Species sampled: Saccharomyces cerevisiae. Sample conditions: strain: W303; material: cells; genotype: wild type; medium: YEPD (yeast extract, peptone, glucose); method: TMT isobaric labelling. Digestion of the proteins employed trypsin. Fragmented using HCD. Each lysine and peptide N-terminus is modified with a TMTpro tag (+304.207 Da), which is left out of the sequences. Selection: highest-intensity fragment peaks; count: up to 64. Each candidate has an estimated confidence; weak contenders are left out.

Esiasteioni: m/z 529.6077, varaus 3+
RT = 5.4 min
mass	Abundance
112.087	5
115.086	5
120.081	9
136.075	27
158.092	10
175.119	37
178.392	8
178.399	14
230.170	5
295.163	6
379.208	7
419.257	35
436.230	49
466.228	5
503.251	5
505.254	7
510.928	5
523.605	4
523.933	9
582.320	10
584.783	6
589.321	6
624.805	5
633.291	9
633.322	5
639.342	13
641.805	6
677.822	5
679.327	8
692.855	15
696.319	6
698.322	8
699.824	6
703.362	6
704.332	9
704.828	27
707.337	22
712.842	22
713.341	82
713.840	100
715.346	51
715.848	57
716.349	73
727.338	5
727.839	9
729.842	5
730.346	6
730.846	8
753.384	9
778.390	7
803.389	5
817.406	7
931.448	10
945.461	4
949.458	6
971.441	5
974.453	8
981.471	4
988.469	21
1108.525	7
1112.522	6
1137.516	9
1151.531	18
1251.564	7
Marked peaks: immonium R-NH3 = 112.087; immonium F = 120.081; immonium Y = 136.075; y1-NH3 = 158.092; y1 = 175.119; y5-NH3 2+ = 295.163; y3 = 379.208; b1 = 419.257; y4 = 436.230; y8-NH3 2+ = 466.228; y9 2+ = 503.251; prec-H2O 3+ = 523.605; prec-NH3 3+ = 523.933; b2 = 582.320; y10 2+ = 584.783; y5-NH3 = 589.321; b9-NH3 2+ = 624.805; b9 2+ = 633.322; b3 = 639.342; y6-NH3 = 703.362; b4 = 753.384; y7-NH3 = 817.406; y8-NH3 = 931.448; b6 = 981.471; y9-NH3 = 988.469; y10-NH3 = 1151.531
Possible peptides: {"NYGNNNR(+14.02)GGFR": "90%"}
Modifications: methylation on R7
Precursor error: -1.4 ppm
Bonds covered: 9 of 10
Taxon: Saccharomyces cerevisiae
Stretches of unproven order: none